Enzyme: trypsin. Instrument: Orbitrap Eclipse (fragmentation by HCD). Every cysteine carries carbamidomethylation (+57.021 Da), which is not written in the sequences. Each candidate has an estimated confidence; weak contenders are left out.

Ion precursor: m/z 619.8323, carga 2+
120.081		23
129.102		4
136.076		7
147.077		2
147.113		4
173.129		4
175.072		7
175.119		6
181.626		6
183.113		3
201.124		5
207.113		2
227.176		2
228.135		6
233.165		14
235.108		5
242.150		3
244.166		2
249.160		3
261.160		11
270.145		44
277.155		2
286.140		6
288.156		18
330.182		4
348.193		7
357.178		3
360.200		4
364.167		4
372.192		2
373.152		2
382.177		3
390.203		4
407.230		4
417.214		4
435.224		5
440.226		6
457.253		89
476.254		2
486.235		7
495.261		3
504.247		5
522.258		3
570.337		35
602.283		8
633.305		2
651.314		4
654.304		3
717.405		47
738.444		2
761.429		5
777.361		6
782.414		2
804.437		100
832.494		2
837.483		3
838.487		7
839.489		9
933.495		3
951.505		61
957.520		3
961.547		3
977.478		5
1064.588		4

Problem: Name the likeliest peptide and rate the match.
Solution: SSLFSFLPGGAR [confident, 99%]

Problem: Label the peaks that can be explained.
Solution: 804.437 [y8], 457.253 [y5], 951.505 [y9], 717.405 [y7], 270.145 [b3-H2O], 570.337 [y6], 120.081 [F immonium], 288.156 [b3], 233.165 [internal LF-CO], 261.160 [internal LF], 348.193 [internal SLF], 175.072 [b2], 175.119 [y1], 440.226 [y5-NH3], 504.247 [b5-H2O], 235.108 [internal FS], 201.124 [internal SL], 435.224 [b4], 407.230 [a4], 1064.588 [y10], 417.214 [b4-H2O], 330.182 [internal SLF-H2O], 364.167 [internal FSF-H2O], 360.200 [y4], 173.129 [internal SL-CO], 651.314 [b6-H2O], 495.261 [internal LFSF], 382.177 [internal FSF], 183.113 [internal SL-H2O], 933.495 [y9-H2O], 522.258 [b5], 147.077 [a2], 782.414 [b7], 277.155 [y6-NH3²⁺], 207.113 [internal FS-CO], 476.254 [y9²⁺]

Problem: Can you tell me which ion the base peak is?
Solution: At m/z 804.437 the ion is y8, which denotes the last 8 residues (SFLPGGAR), charge 1+.